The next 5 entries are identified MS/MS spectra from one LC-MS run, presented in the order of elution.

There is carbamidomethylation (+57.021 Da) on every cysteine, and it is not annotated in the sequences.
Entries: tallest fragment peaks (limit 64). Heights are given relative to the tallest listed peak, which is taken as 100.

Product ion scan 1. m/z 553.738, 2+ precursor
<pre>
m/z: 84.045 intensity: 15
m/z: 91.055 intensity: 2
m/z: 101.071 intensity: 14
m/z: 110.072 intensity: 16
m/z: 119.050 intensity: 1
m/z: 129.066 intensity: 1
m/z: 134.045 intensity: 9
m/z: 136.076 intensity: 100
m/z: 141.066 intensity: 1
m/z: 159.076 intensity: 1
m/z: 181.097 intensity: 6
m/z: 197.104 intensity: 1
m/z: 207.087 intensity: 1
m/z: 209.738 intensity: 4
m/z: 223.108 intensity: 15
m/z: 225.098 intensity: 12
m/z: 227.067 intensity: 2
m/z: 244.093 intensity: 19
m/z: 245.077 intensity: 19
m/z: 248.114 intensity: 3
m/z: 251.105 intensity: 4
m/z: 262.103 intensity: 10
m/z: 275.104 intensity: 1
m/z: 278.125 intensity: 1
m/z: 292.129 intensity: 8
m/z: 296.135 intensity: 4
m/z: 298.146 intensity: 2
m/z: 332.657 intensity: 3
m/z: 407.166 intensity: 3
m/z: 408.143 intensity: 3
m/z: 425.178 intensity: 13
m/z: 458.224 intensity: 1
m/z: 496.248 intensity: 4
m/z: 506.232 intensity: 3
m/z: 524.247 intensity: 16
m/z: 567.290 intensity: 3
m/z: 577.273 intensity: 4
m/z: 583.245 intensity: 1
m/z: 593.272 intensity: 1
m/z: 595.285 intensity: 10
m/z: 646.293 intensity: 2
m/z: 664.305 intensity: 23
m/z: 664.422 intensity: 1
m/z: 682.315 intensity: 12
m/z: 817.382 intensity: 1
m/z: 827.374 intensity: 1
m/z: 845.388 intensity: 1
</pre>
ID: HSAEVASYQD, 99%
Bond coverage: 8 of 9 | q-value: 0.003 | From protein: IF rod domain-containing protein (INA, A0ABI7W069) | Termini: one end was not made by the enzyme
Ions assigned:
ion	m/z
imm(Y)	136.076
b7-H2O	664.305
y2-H2O	244.093
y2-NH3	245.077
b5	524.247
imm(H)	110.072
imm(E-H2O)	84.045
int SY-CO	223.108
imm(Q)	101.071
b4	425.178
b7	682.315
b2	225.098
y2	262.103
b6	595.285
y1	134.045
int YQ	292.129
b6-H2O	577.273
b3	296.135
a5	496.248
int SY	251.105
b5-H2O	506.232
a6	567.290
b4-H2O	407.166
y3-NH3	408.143
b7-H2O++	332.657
b6++	298.146
int SA-H2O	141.066
b3-H2O	278.125
a8	817.382
b8-H2O	827.374
int SA	159.076
a2	197.104
b2-H2O	207.087
b8	845.388

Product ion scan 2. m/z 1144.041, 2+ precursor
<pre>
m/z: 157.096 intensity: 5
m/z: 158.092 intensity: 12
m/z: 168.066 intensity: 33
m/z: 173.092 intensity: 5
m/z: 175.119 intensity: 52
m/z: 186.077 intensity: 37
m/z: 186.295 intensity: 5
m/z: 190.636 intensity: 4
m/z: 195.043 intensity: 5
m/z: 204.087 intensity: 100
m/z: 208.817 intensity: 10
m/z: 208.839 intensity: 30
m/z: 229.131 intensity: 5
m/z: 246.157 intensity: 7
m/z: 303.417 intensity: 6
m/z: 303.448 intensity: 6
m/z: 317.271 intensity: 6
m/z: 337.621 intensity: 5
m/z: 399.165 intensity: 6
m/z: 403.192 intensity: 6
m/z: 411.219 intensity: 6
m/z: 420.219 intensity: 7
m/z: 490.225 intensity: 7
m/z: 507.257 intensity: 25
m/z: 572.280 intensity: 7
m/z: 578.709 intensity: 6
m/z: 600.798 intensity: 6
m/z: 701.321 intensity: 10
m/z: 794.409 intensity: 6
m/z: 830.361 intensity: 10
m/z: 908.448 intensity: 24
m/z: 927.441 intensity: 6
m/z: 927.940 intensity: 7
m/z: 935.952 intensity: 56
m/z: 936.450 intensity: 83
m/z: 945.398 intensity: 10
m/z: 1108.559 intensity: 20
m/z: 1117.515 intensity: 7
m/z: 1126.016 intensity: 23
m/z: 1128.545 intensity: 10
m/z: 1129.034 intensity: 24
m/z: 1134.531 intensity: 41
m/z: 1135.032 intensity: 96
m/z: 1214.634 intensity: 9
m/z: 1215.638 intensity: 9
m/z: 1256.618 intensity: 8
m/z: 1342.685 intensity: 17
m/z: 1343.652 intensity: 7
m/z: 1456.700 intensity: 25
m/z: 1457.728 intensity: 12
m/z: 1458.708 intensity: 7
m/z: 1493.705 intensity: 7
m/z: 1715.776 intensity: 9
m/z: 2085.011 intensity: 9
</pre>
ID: GVSGDREENSFSLNSSISSSAR picked at isotope +1, 85%; or GVSGDREEN[+0.9840]SFSLNSSISSSAR, 15%
Bond coverage: 13 of 21 | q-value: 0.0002 | From protein: Microtubule-associated protein (MAP2, A0ABI7YUH5)
Ions assigned (top candidate):
ion	m/z
precursor-NH3++	1135.032
y17++ 13C	936.450
y17++	935.952
y1	175.119
precursor-H2O++	1134.531
y14	1456.700
y5	507.257
y9	908.448
y11	1108.559
y13	1342.685
y1-NH3	158.092
b8	830.361
b7	701.321
y2	246.157
y17-NH3++ 13C	927.940
y4	420.219
y5-NH3	490.225
b6	572.280
y8	794.409
y4-NH3	403.192
y17-NH3++	927.441
y2-NH3	229.131
b2	157.096

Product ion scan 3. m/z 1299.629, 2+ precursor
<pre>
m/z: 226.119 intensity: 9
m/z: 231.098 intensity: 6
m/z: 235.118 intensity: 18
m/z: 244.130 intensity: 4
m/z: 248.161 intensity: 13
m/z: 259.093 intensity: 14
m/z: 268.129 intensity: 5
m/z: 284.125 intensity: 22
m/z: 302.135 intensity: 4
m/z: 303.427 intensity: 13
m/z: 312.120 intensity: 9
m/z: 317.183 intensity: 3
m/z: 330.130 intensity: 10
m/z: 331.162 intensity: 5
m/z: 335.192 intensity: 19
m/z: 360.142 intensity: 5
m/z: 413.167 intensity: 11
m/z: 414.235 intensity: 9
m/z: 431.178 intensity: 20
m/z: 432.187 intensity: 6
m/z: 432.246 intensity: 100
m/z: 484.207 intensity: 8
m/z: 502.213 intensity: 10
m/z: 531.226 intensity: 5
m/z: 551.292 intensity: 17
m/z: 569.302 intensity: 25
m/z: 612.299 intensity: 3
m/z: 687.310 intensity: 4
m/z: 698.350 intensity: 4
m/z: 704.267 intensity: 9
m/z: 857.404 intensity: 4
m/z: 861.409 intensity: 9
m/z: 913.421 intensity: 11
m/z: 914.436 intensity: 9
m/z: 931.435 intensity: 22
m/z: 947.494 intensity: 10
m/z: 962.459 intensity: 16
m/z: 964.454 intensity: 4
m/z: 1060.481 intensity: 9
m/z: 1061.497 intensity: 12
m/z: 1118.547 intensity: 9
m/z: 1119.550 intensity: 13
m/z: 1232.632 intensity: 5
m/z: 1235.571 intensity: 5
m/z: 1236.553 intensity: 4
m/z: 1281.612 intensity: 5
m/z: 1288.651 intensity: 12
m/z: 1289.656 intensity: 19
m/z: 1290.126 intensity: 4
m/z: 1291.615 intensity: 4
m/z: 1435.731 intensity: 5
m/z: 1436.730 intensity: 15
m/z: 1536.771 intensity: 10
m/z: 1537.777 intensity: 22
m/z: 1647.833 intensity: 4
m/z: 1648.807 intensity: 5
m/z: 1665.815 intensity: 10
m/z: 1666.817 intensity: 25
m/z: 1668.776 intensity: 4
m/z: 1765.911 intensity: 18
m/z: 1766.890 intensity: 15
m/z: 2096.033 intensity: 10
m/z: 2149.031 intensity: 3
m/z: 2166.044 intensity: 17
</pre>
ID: ATEEASDKVETFGLGVTYEHPSTK picked at isotope +2, 99%
Bond coverage: 16 of 23 | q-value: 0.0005 | From protein: Microtubule-associated protein (MAP2, A0ABI7YUH5)
Ions assigned:
ion	m/z
y4	432.246
y5	569.302
y15 13C	1666.817
b9	931.435
y14 13C	1537.777
b3-H2O	284.125
b4	431.178
y3	335.192
y12 13C	1289.656
int HP	235.118
y5-H2O	551.292
y8	962.459
y13 13C	1436.730
int EE	259.093
y10 13C	1119.550
y2	248.161
y12	1288.651
b4-H2O	413.167
b9-H2O	913.421
y15	1665.815
b5	502.213
int EEA	330.130
y14	1536.771
y10	1118.547
y7	861.409
b7	704.267
int EEA-H2O	312.120
y4-H2O	414.235
b10	1060.481
b5-H2O	484.207
int TE	231.098
y13	1435.731
int TEE	360.142
int SDK	331.162
precursor-NH3++	1290.126
y6	698.350
int DK	244.130
b3	302.135
y20-NH3	2149.031
y3-H2O	317.183

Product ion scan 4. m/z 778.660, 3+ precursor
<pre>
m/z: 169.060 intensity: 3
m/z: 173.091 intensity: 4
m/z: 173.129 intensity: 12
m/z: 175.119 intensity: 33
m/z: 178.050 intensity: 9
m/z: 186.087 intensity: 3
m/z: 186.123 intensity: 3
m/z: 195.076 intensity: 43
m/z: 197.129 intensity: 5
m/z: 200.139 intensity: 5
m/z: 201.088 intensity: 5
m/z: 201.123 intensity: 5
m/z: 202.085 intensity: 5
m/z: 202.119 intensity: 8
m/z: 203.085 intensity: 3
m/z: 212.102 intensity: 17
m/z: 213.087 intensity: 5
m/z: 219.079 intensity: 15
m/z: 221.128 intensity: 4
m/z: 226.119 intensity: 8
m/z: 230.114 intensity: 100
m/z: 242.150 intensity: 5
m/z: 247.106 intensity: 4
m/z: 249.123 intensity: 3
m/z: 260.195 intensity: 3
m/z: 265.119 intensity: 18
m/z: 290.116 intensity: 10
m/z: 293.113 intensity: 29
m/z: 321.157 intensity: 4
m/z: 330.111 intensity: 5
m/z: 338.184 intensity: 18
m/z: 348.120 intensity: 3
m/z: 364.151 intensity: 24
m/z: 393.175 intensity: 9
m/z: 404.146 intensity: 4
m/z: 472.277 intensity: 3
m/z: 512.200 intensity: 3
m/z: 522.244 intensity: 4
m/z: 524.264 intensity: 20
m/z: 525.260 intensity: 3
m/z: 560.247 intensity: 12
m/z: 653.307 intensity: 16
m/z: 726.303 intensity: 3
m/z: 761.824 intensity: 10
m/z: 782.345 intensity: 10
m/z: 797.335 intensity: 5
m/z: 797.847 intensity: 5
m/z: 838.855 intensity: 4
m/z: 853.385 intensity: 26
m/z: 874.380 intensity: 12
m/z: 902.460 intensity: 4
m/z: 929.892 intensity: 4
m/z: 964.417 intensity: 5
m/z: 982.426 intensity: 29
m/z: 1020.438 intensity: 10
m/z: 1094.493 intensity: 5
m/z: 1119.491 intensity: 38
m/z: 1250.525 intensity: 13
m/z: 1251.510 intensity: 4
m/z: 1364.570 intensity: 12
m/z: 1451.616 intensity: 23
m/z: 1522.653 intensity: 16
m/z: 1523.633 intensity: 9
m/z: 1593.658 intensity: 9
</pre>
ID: TQYEAM[+15.9949]AASNMHEAEEWYR picked at isotope +1, 99%
Bond coverage: 15 of 18 | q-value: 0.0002 | From protein: Glial fibrillary acidic protein (GFAP, A0ABI7WV05)
Ions assigned:
ion	m/z
b2	230.114
y8	1119.491
y1	175.119
y7	982.426
int YE	293.113
y6	853.385
int YEA	364.151
y11	1451.616
y3	524.264
y2	338.184
int YE-CO	265.119
b2-H2O	212.102
y4	653.307
y12	1522.653
int AM[+15.9949]	219.079
y9	1250.525
y10	1364.570
y8++	560.247
y5	782.345
int AM[+15.9949]A	290.116
y12++	761.824
b3	393.175
y13	1593.658
a2	202.119
int EAM[+15.9949]-H2O	330.111
int SN	202.085
y13++	797.335
int EA	201.088
y7-H2O	964.417
b2-NH3	213.087
y2-NH3	321.157
int EA-CO	173.091
y11++	726.303
int EAM[+15.9949]	348.120

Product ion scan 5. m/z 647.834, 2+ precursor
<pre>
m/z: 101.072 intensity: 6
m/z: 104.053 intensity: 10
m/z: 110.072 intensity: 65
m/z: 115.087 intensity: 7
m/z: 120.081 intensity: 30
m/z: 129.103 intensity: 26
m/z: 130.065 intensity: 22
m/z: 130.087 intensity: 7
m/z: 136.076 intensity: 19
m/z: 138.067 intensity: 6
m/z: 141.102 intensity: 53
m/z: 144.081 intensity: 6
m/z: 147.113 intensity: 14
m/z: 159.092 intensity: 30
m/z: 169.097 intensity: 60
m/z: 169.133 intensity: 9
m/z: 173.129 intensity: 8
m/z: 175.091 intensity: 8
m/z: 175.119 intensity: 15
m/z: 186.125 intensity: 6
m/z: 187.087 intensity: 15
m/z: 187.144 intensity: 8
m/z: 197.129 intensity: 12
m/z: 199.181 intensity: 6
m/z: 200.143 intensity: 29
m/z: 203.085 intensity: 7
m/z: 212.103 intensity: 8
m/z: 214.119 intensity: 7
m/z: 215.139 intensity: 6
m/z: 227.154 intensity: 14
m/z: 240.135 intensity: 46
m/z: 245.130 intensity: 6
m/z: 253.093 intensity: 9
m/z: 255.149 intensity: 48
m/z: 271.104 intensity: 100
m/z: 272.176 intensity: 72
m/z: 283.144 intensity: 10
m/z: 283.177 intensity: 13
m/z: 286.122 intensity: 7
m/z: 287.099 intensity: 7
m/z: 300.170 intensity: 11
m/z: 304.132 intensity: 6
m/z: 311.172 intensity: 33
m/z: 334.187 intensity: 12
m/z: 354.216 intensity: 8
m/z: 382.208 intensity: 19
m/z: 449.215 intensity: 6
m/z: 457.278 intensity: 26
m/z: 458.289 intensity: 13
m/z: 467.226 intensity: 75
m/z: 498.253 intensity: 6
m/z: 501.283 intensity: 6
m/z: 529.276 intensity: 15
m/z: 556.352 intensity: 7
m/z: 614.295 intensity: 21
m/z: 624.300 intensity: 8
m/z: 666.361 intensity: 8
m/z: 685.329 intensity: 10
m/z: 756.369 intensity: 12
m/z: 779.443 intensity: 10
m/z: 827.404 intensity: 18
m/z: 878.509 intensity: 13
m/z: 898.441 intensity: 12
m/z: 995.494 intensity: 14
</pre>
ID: WLPAAAAFPVHD, 99%
Bond coverage: 8 of 11 | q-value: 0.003 | From protein: Succinate-semialdehyde dehydrogenase (ALDH5A1, A0ABI7ZDB1) | Termini: one end was not made by the enzyme
Ions assigned:
ion	m/z
y2	271.104
y4	467.226
a2	272.176
imm(H)	110.072
int PA	169.097
int PA-CO	141.102
int PAA	240.135
int PAAA	311.172
imm(F)	120.081
imm(W)	159.092
y5	614.295
int PAAAA	382.208
y8	827.404
int PAAAAF	529.276
y10	995.494
y9	898.441
int PVH	334.187
int PV	197.129
y7	756.369
b2	300.170
y6	685.329
y2-H2O	253.093
int PV-CO	169.133
int AAA	214.119
int FP	245.130
y4-H2O	449.215
y10++	498.253

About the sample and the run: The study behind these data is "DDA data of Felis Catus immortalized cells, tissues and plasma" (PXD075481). The specimen is from Felis catus. The sample: material: brain tissue; health: healthy. Digested with trypsin. The mass spectrometer used was Q Exactive HF, with HCD as the fragmentation method.